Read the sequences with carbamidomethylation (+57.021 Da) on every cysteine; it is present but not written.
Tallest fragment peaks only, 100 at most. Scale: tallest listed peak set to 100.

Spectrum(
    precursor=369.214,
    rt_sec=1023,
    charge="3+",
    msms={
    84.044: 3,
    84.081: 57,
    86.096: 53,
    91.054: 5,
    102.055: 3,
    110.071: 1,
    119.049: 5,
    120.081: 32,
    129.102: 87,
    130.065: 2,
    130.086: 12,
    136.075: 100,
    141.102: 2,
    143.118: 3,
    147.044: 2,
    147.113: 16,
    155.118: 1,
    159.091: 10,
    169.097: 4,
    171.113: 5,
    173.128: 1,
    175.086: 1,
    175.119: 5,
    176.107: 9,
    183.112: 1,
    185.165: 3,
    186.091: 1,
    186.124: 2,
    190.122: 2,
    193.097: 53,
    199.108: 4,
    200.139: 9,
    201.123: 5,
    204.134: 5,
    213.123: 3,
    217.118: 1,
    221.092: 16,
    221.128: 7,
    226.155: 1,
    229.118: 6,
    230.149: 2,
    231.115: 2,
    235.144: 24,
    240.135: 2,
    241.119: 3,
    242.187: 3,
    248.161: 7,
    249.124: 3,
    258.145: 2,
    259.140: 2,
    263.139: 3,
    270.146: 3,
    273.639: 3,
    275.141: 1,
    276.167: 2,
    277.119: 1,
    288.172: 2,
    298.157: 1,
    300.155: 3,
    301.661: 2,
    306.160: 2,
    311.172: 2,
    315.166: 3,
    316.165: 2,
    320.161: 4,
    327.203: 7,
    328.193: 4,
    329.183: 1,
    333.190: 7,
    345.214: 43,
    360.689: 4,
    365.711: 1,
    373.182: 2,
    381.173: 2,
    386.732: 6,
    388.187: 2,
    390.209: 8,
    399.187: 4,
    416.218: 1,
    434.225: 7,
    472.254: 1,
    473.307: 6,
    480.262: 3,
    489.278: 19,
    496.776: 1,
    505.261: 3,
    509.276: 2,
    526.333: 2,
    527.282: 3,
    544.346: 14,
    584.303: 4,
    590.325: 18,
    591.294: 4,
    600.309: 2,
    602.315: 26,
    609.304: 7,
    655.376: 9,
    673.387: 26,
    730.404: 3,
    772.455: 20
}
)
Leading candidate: LGYVEAKPTK
Posterior probability: 99%
Molecular formula: C51H84N12O15
Calculated mass: 1104.6179 Da
Intensity explained: 56%
Protein match: 40S ribosomal protein S24 (RPS24, A0A125YKH0)
Location: 229-238
Stretches of unproven order: none
Fragment ions:
136.075	Y immonium
129.102	y1-H2O
84.081	K-NH3 immonium
86.096	L/I immonium
345.214	y3
673.387	y6
772.455	y7
147.113	y1
544.346	y5
130.086	y1-NH3
655.376	y6-H2O
327.203	y3-H2O
248.161	y2
386.732	y7(2+)
473.307	y4
171.113	b2
320.161	int(GYV)
143.118	a2
480.262	b9(2+)
102.055	E immonium
300.155	int(VEA)
84.044	E-H2O immonium
526.333	y5-H2O
316.165	b3-H2O
311.172	int(EAK-H2O)
230.149	y2-H2O
496.776	y9(2+)
329.183	int(EAK)

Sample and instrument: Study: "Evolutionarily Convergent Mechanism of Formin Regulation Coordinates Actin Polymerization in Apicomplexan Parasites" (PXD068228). Sample species: Toxoplasma gondii ME49. Recorded for this sample: strain: ME49; extract: in-gel tryptic digest. Proteins were subjected to digestion with trypsin. Instrument = Orbitrap Eclipse.